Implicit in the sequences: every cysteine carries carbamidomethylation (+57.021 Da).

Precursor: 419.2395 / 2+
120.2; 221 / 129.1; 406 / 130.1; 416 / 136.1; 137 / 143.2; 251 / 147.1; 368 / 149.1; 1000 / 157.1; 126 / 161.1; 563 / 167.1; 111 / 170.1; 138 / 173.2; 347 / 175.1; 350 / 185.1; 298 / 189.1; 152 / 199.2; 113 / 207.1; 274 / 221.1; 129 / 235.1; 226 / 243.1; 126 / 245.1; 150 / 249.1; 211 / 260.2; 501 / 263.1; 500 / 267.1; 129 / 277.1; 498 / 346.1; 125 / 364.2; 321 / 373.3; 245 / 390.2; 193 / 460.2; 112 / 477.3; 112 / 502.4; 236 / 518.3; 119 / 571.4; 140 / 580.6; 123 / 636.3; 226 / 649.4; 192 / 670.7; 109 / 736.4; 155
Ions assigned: 147.1 (y1 +K), 260.2 (y2 +L), 373.3 (y3 +L), 502.4 (y4 +E), 649.4 (y5 +F), 736.4 (y6 +S), 189.1 (b2 +TS), 129.1 (y1-H2O), 130.1 (y1-NH3), 243.1 (y2-NH3), 161.1 (a2), 120.2 (immonium F)
Peptide matches: {"TSFELLK": "99%"}
Elemental formula: C39H64N8O12
Explained intensity: 35%
From protein: Peptidase (MSMEG_5523, A0R3M2)
Location: 112-118
Species: Mycolicibacterium smegmatis
Order not shown by the fragments: none

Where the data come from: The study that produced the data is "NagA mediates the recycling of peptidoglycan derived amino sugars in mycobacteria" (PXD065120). Organism of origin: Mycolicibacterium smegmatis. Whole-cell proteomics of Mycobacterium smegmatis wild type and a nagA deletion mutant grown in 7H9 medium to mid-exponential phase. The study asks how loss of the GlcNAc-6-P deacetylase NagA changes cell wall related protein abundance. Proteolysis was carried out with trypsin. Note that the instrument was Orbitrap Fusion. Expect fragment mass errors of up to 0.5 m/z.